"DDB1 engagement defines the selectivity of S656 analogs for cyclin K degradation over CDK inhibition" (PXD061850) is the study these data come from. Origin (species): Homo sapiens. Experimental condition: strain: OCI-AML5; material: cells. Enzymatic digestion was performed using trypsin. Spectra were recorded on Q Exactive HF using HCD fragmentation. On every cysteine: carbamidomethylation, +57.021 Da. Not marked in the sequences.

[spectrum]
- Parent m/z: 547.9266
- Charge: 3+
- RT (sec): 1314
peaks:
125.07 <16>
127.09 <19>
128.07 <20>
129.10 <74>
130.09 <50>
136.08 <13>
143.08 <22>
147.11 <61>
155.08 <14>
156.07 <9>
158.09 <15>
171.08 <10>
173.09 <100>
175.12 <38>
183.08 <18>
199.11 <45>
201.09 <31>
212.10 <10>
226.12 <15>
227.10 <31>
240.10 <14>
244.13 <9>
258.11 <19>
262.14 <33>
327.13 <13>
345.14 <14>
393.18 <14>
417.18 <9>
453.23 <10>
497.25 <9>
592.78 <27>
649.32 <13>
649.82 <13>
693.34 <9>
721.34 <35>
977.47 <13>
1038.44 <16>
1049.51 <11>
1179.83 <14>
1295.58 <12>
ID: [Delta:H(2)C(2)]-SSGSLGHRPSQEMDK (prob. 0.85); or none of these (prob. 0.15)
Modifications: an acetaldehyde adduct on the N-terminus
Mass error: +0.2 ppm
Explained intensity: 60%
Bonds covered: 8 of 14
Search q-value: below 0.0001
Protein: Centrosomal protein of 170 kDa (CEP170, Q5SW79)
Protein's organism: Homo sapiens
Order not shown by the fragments: S1-S2, G6-P9, S10-E12
Labelled peaks: 147.11 (y1) | 262.14 (y2) | 393.18 (y3) | 592.78 (y10++) | 649.32 (y11++) | 721.34 (y13++) | 201.09 (b2) | 258.11 (b3) | 345.14 (b4) | 453.23 (b9++) | 129.10 (y1-H2O) | 130.09 (y1-NH3) | 244.13 (y2-H2O) | 183.08 (b2-H2O) | 240.10 (b3-H2O) | 327.13 (b4-H2O) | 173.09 (a2) | 649.82 (y11++ M+1)